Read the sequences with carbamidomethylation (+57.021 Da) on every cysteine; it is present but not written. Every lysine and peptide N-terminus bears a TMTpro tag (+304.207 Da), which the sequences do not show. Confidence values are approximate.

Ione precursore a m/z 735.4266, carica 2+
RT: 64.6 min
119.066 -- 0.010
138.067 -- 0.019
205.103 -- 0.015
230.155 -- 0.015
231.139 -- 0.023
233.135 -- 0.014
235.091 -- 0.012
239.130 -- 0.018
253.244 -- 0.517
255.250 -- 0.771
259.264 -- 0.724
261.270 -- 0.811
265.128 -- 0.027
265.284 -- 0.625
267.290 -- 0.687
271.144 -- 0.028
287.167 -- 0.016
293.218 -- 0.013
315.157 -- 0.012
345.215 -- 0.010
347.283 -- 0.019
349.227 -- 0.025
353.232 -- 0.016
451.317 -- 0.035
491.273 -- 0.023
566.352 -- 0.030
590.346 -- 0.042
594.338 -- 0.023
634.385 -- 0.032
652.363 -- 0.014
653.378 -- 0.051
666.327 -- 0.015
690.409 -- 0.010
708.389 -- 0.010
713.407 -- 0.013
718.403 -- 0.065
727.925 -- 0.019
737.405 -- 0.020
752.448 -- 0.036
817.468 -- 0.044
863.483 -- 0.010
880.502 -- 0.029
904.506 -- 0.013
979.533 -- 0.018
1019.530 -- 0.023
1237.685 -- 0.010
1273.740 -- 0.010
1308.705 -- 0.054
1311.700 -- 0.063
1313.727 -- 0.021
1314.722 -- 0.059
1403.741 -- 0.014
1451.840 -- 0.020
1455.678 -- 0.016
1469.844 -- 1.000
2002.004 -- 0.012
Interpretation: GEVQVSDK (strong)
Modifications: only the fixed ones
Calculated monoisotopic mass: 1468.8383 Da
Matched intensity: 22%
Bond coverage: 6 of 7
Measured neutral mass: 1468.839 Da
Order taken from the database: G1-E2
Interpreted peaks: 451.317: y(1), 566.352: y(2), 653.378: y(3), 752.448: y(4), 880.502: y(5), 491.273: b(2), 590.346: b(3), 718.403: b(4), 817.468: b(5), 904.506: b(6), 1019.530: b(7), 863.483: y(5)-NH3, 690.409: a(4), 1469.844: parent

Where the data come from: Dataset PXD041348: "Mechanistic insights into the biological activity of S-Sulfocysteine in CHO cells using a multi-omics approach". The material is from Cricetulus griseus. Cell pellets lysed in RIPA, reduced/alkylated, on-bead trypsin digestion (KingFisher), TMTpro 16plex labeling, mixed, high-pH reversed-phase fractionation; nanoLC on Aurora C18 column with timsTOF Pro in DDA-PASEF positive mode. Experimental condition: run type: fraction series; strain: CHO-K1 GS; material: cells; extract: tryptic peptides, high pH reversed-phase fraction; fraction: fraction 2. Digestion: trypsin. Mass spectrometer used: timsTOF Pro.